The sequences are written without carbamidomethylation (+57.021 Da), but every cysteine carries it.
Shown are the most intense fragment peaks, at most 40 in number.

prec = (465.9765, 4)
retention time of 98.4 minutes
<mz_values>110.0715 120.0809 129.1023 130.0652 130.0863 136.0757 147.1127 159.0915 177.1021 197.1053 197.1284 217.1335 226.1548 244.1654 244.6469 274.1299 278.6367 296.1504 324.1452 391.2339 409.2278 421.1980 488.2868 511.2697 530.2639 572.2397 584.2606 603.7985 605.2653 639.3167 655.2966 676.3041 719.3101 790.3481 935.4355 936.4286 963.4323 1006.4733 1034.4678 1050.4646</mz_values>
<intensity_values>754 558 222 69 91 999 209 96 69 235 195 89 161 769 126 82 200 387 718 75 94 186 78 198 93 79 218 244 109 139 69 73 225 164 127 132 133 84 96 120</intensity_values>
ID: HWPYAFERGDNPFPK 0.99
PTMs: none
Source protein: Aldo-keto reductase family 1 member A1 (AKR1A1, P14550)
Residues: 113-127
Taxon: Homo sapiens
Fragment matches: 110.0715: H immonium, 120.0809: F immonium, 129.1023: y1-H2O, 130.0863: y1-NH3, 136.0757: Y immonium, 147.1127: y1, 159.0915: W immonium, 226.1548: y2-H2O, 244.1654: y2, 244.6469: y4++, 296.1504: a2, 324.1452: b2, 391.2339: y3, 421.1980: b3, 488.2868: y4, 530.2639: y9++, 584.2606: b4, 603.7985: y10++, 639.3167: y11++, 655.2966: b5

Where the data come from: The sample comes from Homo sapiens. Conditions of this sample: method: Q Exactive, LC-MS/MS. Frag. method: HCD.